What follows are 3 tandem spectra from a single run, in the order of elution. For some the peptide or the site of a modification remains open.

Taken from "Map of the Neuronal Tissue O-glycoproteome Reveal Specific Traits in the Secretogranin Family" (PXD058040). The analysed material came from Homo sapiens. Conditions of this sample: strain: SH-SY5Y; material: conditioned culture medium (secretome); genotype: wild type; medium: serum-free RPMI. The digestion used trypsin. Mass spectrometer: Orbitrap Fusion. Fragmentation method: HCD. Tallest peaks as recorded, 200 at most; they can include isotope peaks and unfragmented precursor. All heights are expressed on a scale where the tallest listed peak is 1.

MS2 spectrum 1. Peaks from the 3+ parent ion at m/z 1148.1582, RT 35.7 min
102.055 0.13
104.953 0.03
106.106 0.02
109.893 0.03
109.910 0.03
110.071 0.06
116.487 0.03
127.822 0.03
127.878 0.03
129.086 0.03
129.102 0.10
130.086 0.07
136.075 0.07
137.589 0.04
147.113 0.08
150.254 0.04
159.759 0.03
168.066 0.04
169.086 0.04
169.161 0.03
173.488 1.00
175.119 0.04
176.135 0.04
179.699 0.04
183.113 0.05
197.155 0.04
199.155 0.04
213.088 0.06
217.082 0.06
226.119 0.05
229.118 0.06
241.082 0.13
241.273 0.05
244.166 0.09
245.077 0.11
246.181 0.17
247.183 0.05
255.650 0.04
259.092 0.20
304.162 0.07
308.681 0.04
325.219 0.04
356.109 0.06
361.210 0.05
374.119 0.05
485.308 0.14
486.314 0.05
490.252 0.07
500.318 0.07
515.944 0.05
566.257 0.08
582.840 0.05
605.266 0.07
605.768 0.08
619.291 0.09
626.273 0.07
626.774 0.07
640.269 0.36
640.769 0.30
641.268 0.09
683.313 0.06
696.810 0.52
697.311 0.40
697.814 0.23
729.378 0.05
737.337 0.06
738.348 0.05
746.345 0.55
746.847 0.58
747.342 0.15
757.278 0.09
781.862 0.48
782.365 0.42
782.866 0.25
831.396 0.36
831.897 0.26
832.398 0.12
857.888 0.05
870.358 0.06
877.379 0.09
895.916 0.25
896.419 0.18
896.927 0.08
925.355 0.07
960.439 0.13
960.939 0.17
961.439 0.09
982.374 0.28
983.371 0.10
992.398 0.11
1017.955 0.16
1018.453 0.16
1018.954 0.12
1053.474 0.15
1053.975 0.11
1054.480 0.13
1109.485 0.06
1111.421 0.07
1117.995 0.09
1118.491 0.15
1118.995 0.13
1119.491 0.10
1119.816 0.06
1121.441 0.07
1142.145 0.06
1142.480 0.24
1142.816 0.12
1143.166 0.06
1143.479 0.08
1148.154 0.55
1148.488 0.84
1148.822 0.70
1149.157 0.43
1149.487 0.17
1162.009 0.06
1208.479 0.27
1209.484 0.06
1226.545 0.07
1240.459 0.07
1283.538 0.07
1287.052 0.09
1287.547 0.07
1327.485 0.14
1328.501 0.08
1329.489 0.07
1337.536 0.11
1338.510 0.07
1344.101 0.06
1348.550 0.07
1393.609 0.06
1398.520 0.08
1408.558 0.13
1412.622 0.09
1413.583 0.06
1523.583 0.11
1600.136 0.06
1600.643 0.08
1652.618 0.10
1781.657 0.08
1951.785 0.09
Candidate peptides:
* C(+119.00)GSGPVHISGQHLVAVEEDAESEDEEEEDVK - favoured, 80%
Precursor neutral mass: 3441.453 Da
Fragment matches: 102.055 -> immonium E, 110.071 -> immonium H, 129.102 -> y1-H2O, 130.086 -> y1-NH3, 147.113 -> y1, 217.082 -> internal-ES, 229.118 -> internal-VE, 241.082 -> internal-EE-H2O, 245.077 -> internal-ED, 246.181 -> y2, 247.183 -> y2 iso1, 259.092 -> internal-EE, 356.109 -> internal-EED-H2O, 361.210 -> y3, 374.119 -> internal-EED, 490.252 -> y4, 619.291 -> y5, 640.269 -> b12++, 640.769 -> b12++ iso1, 641.268 -> b12++ iso2, 696.810 -> b13++, 697.311 -> b13++ iso1, 697.814 -> b13++ iso2, 737.337 -> b14-H2O++, 746.345 -> b14++, 746.847 -> b14++ iso1, 747.342 -> b14++ iso2, 757.278 -> b7, 781.862 -> b15++, 782.365 -> b15++ iso1, 782.866 -> b15++ iso2, 831.396 -> b16++, 831.897 -> b16++ iso1, 832.398 -> b16++ iso2, 870.358 -> b8, 877.379 -> y7, 895.916 -> b17++, 896.419 -> b17++ iso1, 896.927 -> b17++ iso2, 960.439 -> b18++, 960.939 -> b18++ iso1, 961.439 -> b18++ iso2, 992.398 -> y8, 1017.955 -> b19++, 1018.453 -> b19++ iso1, 1018.954 -> b19++ iso2, 1053.474 -> b20++, 1053.975 -> b20++ iso1, 1054.480 -> b20++ iso2, 1109.485 -> b21-NH3++, 1117.995 -> b21++, 1118.491 -> b21++ iso1, 1118.995 -> b21++ iso2, 1119.491 -> b21++ iso3, 1121.441 -> y9, 1142.145 -> parent-H2O+++, 1142.480 -> b11, 1143.479 -> b11 iso1, 1148.154 -> parent+++, 1148.488 -> parent+++ iso1, 1148.822 -> parent+++ iso2, 1149.157 -> parent+++ iso3, 1208.479 -> y10, 1209.484 -> y10 iso1, 1283.538 -> b24++, 1287.052 -> y23++, 1287.547 -> y23++ iso1, 1337.536 -> y11, 1408.558 -> y12, 1523.583 -> y13, 1652.618 -> y14, 1781.657 -> y15, 1951.785 -> y17

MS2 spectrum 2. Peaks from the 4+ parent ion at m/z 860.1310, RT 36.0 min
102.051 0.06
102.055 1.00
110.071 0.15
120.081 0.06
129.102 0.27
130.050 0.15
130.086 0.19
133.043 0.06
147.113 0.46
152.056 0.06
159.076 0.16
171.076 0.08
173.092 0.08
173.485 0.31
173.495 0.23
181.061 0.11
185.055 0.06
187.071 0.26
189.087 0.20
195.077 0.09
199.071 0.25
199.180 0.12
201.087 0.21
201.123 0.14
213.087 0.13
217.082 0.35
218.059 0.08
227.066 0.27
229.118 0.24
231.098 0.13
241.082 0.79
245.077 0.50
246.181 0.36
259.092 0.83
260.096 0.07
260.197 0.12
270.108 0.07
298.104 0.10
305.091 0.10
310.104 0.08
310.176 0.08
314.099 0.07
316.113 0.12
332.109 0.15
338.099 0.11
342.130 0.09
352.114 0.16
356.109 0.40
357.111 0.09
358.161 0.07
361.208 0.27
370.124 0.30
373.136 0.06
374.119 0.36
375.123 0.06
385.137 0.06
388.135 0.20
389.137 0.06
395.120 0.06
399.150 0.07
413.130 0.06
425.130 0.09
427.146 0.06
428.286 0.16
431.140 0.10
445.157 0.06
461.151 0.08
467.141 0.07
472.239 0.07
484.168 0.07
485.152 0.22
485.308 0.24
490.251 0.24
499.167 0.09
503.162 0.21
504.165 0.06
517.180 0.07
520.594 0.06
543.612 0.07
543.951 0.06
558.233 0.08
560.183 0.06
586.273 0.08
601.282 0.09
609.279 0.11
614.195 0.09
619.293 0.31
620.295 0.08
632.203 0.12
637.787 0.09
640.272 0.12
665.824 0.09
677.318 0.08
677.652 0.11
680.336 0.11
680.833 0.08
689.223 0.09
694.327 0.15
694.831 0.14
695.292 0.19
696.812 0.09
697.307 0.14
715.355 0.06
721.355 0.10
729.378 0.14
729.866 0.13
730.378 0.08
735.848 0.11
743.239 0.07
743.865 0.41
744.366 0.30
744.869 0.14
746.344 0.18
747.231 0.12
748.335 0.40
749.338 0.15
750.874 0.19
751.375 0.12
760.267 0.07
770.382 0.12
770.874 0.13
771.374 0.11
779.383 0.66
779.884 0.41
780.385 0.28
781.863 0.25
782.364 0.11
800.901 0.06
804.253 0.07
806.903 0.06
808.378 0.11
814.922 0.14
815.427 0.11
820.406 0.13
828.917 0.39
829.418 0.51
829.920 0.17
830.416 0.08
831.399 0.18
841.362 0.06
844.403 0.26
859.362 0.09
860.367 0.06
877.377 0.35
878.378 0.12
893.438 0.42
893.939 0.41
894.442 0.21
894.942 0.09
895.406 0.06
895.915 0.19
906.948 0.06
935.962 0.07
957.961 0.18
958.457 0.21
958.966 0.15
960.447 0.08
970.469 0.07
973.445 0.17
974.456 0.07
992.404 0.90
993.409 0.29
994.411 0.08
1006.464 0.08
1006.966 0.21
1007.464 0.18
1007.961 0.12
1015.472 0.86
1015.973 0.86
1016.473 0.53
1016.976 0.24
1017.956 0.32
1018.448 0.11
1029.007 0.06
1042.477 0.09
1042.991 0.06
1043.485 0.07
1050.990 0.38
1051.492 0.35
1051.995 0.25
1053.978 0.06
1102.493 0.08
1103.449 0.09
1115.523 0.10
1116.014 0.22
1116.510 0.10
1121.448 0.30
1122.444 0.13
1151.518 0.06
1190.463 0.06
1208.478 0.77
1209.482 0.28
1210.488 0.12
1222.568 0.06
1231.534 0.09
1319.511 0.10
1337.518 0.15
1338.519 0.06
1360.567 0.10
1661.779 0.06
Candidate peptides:
* C(+57.02)GSGPVHISGQH(+57.02)LVAVEEDAESEDEEEEDVK - favoured, 65%
Precursor neutral mass: 3436.495 Da
Fragment matches: 102.055 -> immonium E, 110.071 -> immonium H, 129.102 -> y1-H2O, 130.086 -> y1-NH3, 133.043 -> a1, 147.113 -> y1, 159.076 -> internal-DA-CO, 173.092 -> internal-AE-CO, 187.071 -> internal-DA, 189.087 -> internal-ES-CO, 199.071 -> internal-ES-H2O, 201.087 -> internal-AE, 201.123 -> internal-IS, 217.082 -> internal-ES, 218.059 -> b2, 227.066 -> internal-ED-H2O, 229.118 -> internal-VE, 231.098 -> internal-EE-CO, 241.082 -> internal-EE-H2O, 245.077 -> internal-ED, 246.181 -> y2, 259.092 -> internal-EE, 260.096 -> internal-EE iso1, 298.104 -> internal-EDA-H2O, 305.091 -> b3, 314.099 -> internal-SED-H2O, 316.113 -> internal-EDA, 332.109 -> internal-SED, 356.109 -> internal-EED-H2O, 357.111 -> internal-EED-H2O iso1, 358.161 -> internal-VEE, 361.208 -> y3, 370.124 -> internal-EEE-H2O, 374.119 -> internal-EED, 375.123 -> internal-EED iso1, 388.135 -> internal-EEE, 389.137 -> internal-EEE iso1, 445.157 -> internal-EEDA, 461.151 -> internal-ESED, 472.239 -> y4-H2O, 490.251 -> y4, 503.162 -> internal-EDEE, 504.165 -> internal-EDEE iso1, 517.180 -> internal-EEEE, 558.233 -> b6, 601.282 -> y5-H2O, 619.293 -> y5, 620.295 -> y5 iso1, 637.787 -> b12++, 677.318 -> b19+++, 677.652 -> b19+++ iso1, 694.327 -> b13++, 694.831 -> b13++ iso1, 695.292 -> b7, 743.865 -> b14++, 744.366 -> b14++ iso1, 744.869 -> b14++ iso2, 748.335 -> y6, 749.338 -> y6 iso1, 770.382 -> b15-H2O++, 770.874 -> b15-NH3++, 771.374 -> b15-NH3++ iso1, 779.383 -> b15++, 779.884 -> b15++ iso1, 780.385 -> a8, 808.378 -> b8, 820.406 -> b16-NH3++, 828.917 -> b16++, 829.418 -> b16++ iso1, 829.920 -> b16++ iso2, 830.416 -> b16++ iso3, 877.377 -> y7, 878.378 -> y7 iso1, 893.438 -> b17++, 893.939 -> b17++ iso1, 894.442 -> b17++ iso2, 894.942 -> b17++ iso3, 895.406 -> b9, 957.961 -> b18++, 958.457 -> b18++ iso1, 958.966 -> b18++ iso2, 992.404 -> y8, 993.409 -> y8 iso1, 994.411 -> y8 iso2, 1006.464 -> b19-H2O++, 1006.966 -> b19-NH3++, 1007.464 -> b19-NH3++ iso1, 1007.961 -> b19-NH3++ iso2, 1015.472 -> b19++, 1015.973 -> b19++ iso1, 1016.473 -> b19++ iso2, 1016.976 -> b19++ iso3, 1042.477 -> b20-NH3++, 1050.990 -> b20++, 1051.492 -> b20++ iso1, 1051.995 -> b20++ iso2, 1121.448 -> y9, 1122.444 -> y9 iso1, 1190.463 -> y10-H2O, 1208.478 -> y10, 1209.482 -> y10 iso1, 1210.488 -> y10 iso2, 1319.511 -> y11-H2O, 1337.518 -> y11, 1338.519 -> y11 iso1

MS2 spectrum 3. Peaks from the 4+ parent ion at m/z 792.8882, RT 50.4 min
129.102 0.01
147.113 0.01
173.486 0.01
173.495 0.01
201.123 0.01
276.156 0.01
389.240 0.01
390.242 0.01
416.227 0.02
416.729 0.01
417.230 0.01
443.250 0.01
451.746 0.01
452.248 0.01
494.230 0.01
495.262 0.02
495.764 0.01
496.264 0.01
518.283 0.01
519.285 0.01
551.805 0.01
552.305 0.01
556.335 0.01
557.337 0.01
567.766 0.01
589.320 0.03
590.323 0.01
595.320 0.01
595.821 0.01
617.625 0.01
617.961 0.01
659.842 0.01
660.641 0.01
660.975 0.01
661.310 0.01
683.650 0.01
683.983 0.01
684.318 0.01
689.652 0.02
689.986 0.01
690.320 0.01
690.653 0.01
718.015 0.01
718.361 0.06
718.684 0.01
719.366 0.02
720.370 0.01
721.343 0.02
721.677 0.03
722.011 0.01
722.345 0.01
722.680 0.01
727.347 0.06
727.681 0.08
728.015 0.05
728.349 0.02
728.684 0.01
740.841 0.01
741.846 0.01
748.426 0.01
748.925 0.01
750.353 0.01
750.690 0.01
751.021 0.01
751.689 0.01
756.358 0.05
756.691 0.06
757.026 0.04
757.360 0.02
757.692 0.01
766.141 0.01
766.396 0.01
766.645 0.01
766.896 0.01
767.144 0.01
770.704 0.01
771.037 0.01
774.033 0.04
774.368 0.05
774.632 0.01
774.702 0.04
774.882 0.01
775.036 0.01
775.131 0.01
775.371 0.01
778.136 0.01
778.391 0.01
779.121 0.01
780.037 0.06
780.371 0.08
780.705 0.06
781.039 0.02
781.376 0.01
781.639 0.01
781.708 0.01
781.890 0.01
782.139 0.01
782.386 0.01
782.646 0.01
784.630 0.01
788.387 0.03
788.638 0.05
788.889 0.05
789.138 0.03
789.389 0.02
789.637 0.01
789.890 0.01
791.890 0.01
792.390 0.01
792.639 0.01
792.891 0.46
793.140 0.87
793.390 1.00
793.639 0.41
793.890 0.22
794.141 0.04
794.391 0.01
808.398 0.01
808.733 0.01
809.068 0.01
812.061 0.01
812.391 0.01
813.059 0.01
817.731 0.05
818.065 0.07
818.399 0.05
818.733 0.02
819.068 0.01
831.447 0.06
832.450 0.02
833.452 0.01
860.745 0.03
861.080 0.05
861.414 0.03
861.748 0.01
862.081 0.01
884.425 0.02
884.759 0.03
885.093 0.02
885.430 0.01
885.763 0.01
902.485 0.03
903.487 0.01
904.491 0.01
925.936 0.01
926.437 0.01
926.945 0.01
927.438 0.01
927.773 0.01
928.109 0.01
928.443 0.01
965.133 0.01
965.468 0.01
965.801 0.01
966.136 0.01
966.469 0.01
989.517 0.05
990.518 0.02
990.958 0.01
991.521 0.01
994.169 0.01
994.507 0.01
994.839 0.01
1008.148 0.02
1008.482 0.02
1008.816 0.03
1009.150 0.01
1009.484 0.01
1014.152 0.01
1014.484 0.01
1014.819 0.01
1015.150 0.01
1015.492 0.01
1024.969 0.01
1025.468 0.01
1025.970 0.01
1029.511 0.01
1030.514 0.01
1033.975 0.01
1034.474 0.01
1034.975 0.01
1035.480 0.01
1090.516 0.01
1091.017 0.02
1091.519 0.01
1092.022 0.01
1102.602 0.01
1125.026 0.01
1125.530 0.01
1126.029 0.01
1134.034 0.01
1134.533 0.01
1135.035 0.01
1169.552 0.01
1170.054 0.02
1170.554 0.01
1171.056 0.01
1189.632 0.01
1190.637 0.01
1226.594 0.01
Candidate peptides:
* KEEEGS(-18.01)ANRRPEDQELESLSAIEAELEK - uncertain, 60%
* KEEEGSANRRPED(-18.01)QELESLSAIEAELEK - outside chance, 10%
Localization is not certain.
Precursor neutral mass: 3167.524 Da
Fragment matches for the first candidate: 129.102 -> y1-H2O, 147.113 -> y1, 201.123 -> internal-SL, 276.156 -> y2, 389.240 -> y3, 390.242 -> y3 iso1, 416.227 -> y7++, 416.729 -> y7++ iso1, 417.230 -> y7++ iso2, 443.250 -> internal-LESL, 451.746 -> y8++, 452.248 -> y8++ iso1, 494.230 -> b13+++, 495.262 -> y9++, 495.764 -> y9++ iso1, 496.264 -> y9++ iso2, 518.283 -> y4, 519.285 -> y4 iso1, 551.805 -> y10++, 552.305 -> y10++ iso1, 589.320 -> y5, 590.323 -> y5 iso1, 595.320 -> y11++, 595.821 -> y11++ iso1, 617.625 -> b16+++, 617.961 -> b16+++ iso1, 659.842 -> y12++, 660.641 -> b17+++, 660.975 -> b17+++ iso1, 661.310 -> b17+++ iso2, 689.652 -> b18+++, 689.986 -> b18+++ iso1, 690.320 -> b18+++ iso2, 690.653 -> b18+++ iso3, 718.361 -> y6, 719.366 -> y6 iso1, 720.370 -> y6 iso2, 727.347 -> b19+++, 727.681 -> b19+++ iso1, 728.015 -> b19+++ iso2, 728.349 -> b19+++ iso3, 740.841 -> b13++, 756.358 -> b20+++, 756.691 -> b20+++ iso1, 757.026 -> b20+++ iso2, 757.360 -> b20+++ iso3, 780.037 -> b21+++, 780.371 -> b21+++ iso1, 780.705 -> b21+++ iso2, 781.039 -> b21+++ iso3, 788.387 -> parent-H2O++++, 788.638 -> parent-NH3++++, 788.889 -> parent-NH3++++ iso1, 789.138 -> parent-NH3++++ iso2, 789.389 -> parent-NH3++++ iso3, 792.891 -> parent++++, 793.140 -> parent++++ iso1, 793.390 -> parent++++ iso2, 793.639 -> parent++++ iso3, 817.731 -> b22+++, 818.065 -> b22+++ iso1, 818.399 -> b22+++ iso2, 818.733 -> b22+++ iso3, 831.447 -> y7, 832.450 -> y7 iso1, 833.452 -> y7 iso2, 860.745 -> b23+++, 861.080 -> b23+++ iso1, 861.414 -> b23+++ iso2, 861.748 -> b23+++ iso3, 884.425 -> b24+++, 884.759 -> b24+++ iso1, 885.093 -> b24+++ iso2, 885.430 -> b24+++ iso3, 902.485 -> y8, 903.487 -> y8 iso1, 904.491 -> y8 iso2, 925.936 -> b16++, 926.437 -> b16++ iso1, 926.945 -> b16++ iso2, 927.438 -> b25+++, 927.773 -> b25+++ iso1, 928.109 -> b25+++ iso2, 928.443 -> b25+++ iso3, 965.133 -> b26+++, 965.468 -> b26+++ iso1, 965.801 -> b26+++ iso2, 966.136 -> b26+++ iso3, 989.517 -> y9, 990.518 -> y9 iso1, 991.521 -> y9 iso2, 1008.148 -> b27+++, 1008.482 -> b27+++ iso1, 1008.816 -> b27+++ iso2, 1009.150 -> b27+++ iso3, 1014.152 -> y27+++, 1014.484 -> y27+++ iso1, 1014.819 -> y27+++ iso2, 1015.150 -> y27+++ iso3, 1024.969 -> b18-H2O++, 1025.468 -> b18-H2O++ iso1, 1025.970 -> b18-H2O++ iso2, 1033.975 -> b18++, 1034.474 -> b18++ iso1, 1034.975 -> b18++ iso2, 1035.480 -> b18++ iso3, 1090.516 -> b19++, 1091.017 -> b19++ iso1, 1091.519 -> b19++ iso2, 1092.022 -> b19++ iso3, 1102.602 -> y10, 1125.026 -> b20-H2O++, 1125.530 -> b20-H2O++ iso1, 1126.029 -> b20-H2O++ iso2, 1134.034 -> b20++, 1134.533 -> b20++ iso1, 1135.035 -> b20++ iso2, 1169.552 -> b21++, 1170.054 -> b21++ iso1, 1170.554 -> b21++ iso2, 1171.056 -> b21++ iso3, 1189.632 -> y11, 1190.637 -> y11 iso1